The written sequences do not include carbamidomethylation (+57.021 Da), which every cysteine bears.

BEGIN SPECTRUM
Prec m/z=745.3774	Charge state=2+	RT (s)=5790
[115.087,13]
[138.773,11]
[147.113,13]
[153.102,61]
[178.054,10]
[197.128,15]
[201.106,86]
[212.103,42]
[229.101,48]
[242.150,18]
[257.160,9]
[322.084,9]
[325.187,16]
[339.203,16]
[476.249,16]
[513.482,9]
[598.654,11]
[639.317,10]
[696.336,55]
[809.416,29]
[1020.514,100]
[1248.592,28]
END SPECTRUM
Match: GALPMPNIGYGSNAK, secure
Formula: C65H104N18O20S | Monoisotopic mass: 1488.7395 Da | Cleavages seen: 8 of 14 | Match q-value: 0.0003 | Species: Chlamydomonas reinhardtii | Residues the ladder does not order: G1-L3, P6-N7, G11-A14
Annotated peaks: 147.113 (y1+) | 201.106 (int PM-CO) | 212.103 (int PN) | 229.101 (int PM) | 242.150 (b3+) | 325.187 (int PNI) | 339.203 (b4+) | 476.249 (y5+) | 639.317 (y6+) | 696.336 (y7+) | 809.416 (y8+) | 1020.514 (y10+)

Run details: Sample species: Chlamydomonas reinhardtii. Methanol/ammonium acetate precipitation, DTT reduction, iodoacetamide alkylation, trypsin digestion; nanoLC (C18, 160 min gradient) on Q Exactive Plus, positive mode DDA, HCD top10. The protease used was trypsin.